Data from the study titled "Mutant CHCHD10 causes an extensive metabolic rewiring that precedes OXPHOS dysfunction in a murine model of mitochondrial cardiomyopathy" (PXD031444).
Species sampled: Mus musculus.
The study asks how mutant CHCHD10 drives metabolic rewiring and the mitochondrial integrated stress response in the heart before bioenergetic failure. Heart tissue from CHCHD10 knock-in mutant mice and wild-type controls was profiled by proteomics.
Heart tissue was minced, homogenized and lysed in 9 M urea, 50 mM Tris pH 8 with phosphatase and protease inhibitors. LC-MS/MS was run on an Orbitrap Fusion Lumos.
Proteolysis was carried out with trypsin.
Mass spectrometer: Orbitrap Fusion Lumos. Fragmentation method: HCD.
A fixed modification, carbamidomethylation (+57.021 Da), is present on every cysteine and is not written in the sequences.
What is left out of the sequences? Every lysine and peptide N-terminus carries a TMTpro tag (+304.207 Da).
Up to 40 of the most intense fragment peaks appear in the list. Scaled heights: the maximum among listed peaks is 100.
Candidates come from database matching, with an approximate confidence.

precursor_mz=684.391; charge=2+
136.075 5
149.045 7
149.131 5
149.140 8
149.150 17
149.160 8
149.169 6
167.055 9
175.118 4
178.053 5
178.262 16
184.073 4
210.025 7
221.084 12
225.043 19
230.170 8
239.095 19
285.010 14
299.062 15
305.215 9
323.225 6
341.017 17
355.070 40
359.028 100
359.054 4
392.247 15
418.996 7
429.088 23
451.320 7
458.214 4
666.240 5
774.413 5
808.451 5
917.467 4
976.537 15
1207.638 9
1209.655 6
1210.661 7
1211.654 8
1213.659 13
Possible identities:
#1 SPAGGNEK - probable
Explained intensity: 11% | Cleavages seen: 3 of 7 | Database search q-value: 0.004 | From protein: StAR-related lipid transfer protein 7, mitochondrial (Stard7, Q8R1R3) | Residues: 129-136 | Protein's organism: Mus musculus | Measured neutral mass: 1366.767 Da
Ions assigned:
b1	392.247
y7	976.537
cleaved tag	305.215
y1	451.320
y5	808.451
b7	917.467